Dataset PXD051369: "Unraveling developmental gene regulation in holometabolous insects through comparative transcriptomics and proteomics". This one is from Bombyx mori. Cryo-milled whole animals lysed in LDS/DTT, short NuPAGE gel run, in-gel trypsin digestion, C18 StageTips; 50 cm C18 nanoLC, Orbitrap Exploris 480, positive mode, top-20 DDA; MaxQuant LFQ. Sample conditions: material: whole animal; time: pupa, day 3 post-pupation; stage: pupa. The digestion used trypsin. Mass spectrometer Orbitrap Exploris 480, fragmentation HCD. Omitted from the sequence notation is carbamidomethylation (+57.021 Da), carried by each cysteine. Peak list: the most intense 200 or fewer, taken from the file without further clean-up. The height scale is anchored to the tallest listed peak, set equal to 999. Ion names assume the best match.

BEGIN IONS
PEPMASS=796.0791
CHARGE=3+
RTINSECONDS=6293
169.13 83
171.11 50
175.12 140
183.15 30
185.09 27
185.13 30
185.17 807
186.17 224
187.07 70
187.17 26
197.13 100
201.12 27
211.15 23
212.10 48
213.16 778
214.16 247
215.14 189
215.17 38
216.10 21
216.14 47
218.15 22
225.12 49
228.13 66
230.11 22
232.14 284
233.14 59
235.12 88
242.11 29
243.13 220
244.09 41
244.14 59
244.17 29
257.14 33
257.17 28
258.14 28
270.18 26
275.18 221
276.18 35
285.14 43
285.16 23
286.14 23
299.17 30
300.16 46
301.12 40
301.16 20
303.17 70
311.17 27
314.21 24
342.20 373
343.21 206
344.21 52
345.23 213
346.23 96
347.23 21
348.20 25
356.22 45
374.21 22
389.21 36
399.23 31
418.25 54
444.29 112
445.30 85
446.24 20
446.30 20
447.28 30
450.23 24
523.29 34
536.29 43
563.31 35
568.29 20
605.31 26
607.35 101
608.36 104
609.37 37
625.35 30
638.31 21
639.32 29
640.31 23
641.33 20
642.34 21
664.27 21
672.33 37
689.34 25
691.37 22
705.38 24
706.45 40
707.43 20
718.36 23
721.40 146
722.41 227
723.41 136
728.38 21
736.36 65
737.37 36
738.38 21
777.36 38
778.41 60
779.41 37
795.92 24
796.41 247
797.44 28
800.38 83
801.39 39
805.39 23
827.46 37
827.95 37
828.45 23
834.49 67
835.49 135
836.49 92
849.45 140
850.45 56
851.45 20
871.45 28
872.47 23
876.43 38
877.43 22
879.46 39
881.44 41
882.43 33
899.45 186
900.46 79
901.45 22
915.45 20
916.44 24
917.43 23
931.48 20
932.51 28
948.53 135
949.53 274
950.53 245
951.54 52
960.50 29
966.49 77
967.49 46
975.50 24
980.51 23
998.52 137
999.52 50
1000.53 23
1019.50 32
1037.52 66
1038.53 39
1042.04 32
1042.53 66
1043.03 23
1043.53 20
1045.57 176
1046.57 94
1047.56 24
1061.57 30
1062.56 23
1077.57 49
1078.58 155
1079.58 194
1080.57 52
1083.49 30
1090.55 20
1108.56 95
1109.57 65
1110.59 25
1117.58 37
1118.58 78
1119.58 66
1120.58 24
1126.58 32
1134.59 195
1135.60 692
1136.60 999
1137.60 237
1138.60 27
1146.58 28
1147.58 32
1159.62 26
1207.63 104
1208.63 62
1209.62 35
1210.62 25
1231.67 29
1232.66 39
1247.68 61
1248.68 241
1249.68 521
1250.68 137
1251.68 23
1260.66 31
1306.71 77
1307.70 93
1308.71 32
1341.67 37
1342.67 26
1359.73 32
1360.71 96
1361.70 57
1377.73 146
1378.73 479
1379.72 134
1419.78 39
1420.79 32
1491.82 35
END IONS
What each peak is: b8 899.45, y10 1045.57, y8 849.45, b9 998.52, y9 948.53, y21(2+) 1108.56, y10 13C 1046.57, b7 800.38, b8 13C 900.46, b2 228.13, y7 736.36, y8 13C 850.45, b9 13C 999.52, b1 171.11, y5 536.29, b8-H2O 881.44, b7 13C 801.39, b12 1341.67, b6 672.33, y4 389.21, y10(2+) 523.29, b10 1126.58, y12 1260.66, a8 871.45, y2-NH3 201.12, b11-H2O(2+) 605.31, y11 1159.62, b12 13C 1342.67, b8(2+) 450.23, b9-H2O 980.51, b9 13C2 1000.53, y7-H2O 718.36, y2 218.15, y19(3+) 691.37
Ranked matches:
- (ac)-KGSLEDQVVQTNPVLEAFGNAK [0.35]
Measured neutral mass: 2385.215 Da